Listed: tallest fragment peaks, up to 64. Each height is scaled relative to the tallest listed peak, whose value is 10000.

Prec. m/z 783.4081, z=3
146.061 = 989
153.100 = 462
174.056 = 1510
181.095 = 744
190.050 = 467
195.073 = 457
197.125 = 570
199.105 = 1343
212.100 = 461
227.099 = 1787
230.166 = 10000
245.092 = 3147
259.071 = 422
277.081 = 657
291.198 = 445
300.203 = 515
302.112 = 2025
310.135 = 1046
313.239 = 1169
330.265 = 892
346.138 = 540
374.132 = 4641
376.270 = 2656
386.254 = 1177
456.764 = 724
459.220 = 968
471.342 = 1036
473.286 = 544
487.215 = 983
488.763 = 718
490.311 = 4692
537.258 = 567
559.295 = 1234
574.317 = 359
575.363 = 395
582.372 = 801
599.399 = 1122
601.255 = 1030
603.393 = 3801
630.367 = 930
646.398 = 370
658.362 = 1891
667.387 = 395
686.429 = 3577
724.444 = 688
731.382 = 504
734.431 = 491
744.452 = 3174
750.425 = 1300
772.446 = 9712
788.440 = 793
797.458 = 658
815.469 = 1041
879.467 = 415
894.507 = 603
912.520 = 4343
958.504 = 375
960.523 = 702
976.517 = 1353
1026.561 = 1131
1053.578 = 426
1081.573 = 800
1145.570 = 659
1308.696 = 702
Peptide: (ac)-MQLK(tmt)PM(ox)EINPEM(ox)LNK(tmt)
Match confidence: secure, 99%
Modified residues: acetylation on the N-terminus, a TMT 6/10/11-plex tag on K4, oxidation on M6, oxidation on M12 and a TMT 6/10/11-plex tag on K15
Error: -14.1 ppm
Bonds covered: 10 of 14
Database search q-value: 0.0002
From protein: Ubiquitin carboxyl-terminal hydrolase isozyme L1 (Uchl1, Q9R0P9)
Position in protein: 1-15
Protein's organism: Mus musculus
Precursor neutral mass: 2347.202 Da
Residues the ladder does not order: L3-K4, P5-E7, I8-N9
Ions assigned: a1 146.06 | b1 174.06 | cleaved tag 230.17 | b2 302.11 | int. PM(ox)E 374.13 | y1 376.27 | y6-CH4SO^2+ 456.76 | y2-NH3 473.29 | int. PM(ox)EI 487.22 | y6^2+ 488.76 | y2 490.31 | int. QLK(tmt) 599.40 | int. PM(ox)EIN 601.26 | y3 603.39 | y4-CH4SO 686.43 | int. K(tmt)PM(ox)E 731.38 | a4 744.45 | y4 750.43 | b4 772.45 | y5-CH4SO 815.47 | y5 879.47 | y6-CH4SO 912.52 | y6-H2O 958.50 | y6 976.52 | y7-CH4SO 1026.56 | b7-CH4SO 1081.57 | b7 1145.57 | b9-CH4SO 1308.70

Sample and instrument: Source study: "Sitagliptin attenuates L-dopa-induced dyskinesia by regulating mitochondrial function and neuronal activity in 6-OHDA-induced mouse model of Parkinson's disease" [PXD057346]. Derived from Mus musculus. Sample conditions: run type: fraction series; material: striatum; mixed conditions: vehicle + L-dopa and sitagliptin + L-dopa; fraction: fraction 09. Protease for the digest: trypsin. Peptides were fragmented with HCD and the spectra were recorded on Orbitrap Exploris 240.